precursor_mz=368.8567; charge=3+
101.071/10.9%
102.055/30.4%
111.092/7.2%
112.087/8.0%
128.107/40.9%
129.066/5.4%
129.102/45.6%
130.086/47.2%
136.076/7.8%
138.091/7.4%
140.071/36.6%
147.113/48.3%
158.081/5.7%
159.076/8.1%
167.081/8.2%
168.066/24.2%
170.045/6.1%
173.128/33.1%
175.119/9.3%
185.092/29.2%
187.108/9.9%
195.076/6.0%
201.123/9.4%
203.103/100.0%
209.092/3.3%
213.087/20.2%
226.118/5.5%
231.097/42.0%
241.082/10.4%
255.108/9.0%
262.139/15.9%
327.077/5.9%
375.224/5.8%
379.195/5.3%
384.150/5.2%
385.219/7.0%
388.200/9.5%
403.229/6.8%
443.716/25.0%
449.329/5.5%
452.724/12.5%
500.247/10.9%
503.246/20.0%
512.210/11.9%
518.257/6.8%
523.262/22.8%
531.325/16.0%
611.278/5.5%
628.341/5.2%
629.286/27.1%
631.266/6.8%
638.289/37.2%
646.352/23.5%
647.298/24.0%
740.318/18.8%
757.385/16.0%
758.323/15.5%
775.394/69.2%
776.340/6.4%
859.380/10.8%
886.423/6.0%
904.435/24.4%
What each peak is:
147.11 y1 +K
262.14 y2 +D
375.22 y3 +L
531.33 y4 +R
646.35 y5 +D
775.39 y6 +E
388.20 y6²⁺
904.44 y7 +E
452.72 y7²⁺
503.25 y8²⁺ +T
201.12 b2 +VT
129.10 y1-H2O
130.09 y1-NH3
628.34 y5-H2O
757.39 y6-H2O
379.20 y6-H2O²⁺
886.42 y7-H2O
443.72 y7-H2O²⁺
173.13 a2
385.22 int(DRL)
500.25 int(DRLD)
102.06 immonium E
112.09 immonium R-NH3
Peptide call: VTEEDRLDK
Estimated probability: 99%
Lower-ranked matches: none in contention
Mods: none | Chemical formula: C45H77N13O19 | Mass error: +2.2 ppm | Cleavages seen: 8 of 8 | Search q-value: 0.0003 | Organism: Equus caballus | Neutral mass: 1103.548 Da | Order not shown by the fragments: none

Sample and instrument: Sample species: Equus caballus. Experimental condition: material: synovial fluid; extract: ProteoMiner depleted. The proteins were cleaved with trypsin. Source instrument: Q Exactive.